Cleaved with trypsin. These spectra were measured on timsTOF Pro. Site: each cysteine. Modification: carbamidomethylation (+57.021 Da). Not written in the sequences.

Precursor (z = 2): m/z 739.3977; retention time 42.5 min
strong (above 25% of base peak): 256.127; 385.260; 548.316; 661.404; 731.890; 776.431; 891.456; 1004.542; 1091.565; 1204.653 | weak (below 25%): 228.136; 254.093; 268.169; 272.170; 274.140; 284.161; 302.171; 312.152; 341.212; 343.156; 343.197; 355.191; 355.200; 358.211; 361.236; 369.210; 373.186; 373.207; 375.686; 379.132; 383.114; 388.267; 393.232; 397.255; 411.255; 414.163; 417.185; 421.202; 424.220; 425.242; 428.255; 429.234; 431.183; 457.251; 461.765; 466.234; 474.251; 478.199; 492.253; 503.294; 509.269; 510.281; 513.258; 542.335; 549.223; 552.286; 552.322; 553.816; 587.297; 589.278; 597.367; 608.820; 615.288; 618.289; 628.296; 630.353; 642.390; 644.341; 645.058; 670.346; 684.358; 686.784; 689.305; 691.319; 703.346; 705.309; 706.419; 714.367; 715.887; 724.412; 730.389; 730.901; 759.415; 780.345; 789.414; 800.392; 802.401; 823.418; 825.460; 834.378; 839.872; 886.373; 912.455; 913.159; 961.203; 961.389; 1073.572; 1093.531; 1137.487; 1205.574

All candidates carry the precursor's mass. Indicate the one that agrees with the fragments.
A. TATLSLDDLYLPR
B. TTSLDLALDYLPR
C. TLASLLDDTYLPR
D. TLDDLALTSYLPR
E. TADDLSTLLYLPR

A fits best.

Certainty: confident, 99%
Peak annotations:
m/z 256.127: b3-H2O+
m/z 272.170: y2+
m/z 274.140: b3+
m/z 284.161: int(TLS-H2O)
m/z 302.171: int(TLS)
m/z 369.210: b4-H2O+
m/z 373.207: int(ATLS)
m/z 385.260: y3+
m/z 429.234: int(LSLD)
m/z 474.251: b5+
m/z 548.316: y4+
m/z 644.341: y11-H2O++
m/z 661.404: y5+
m/z 684.358: b7-H2O+
m/z 730.389: p-H2O++
m/z 759.415: y6-NH3+
m/z 776.431: y6+
m/z 891.456: y7+
m/z 912.455: b9-H2O+
m/z 1004.542: y8+
m/z 1073.572: y9-H2O+
m/z 1091.565: y9+
m/z 1093.531: b10+
m/z 1204.653: y10+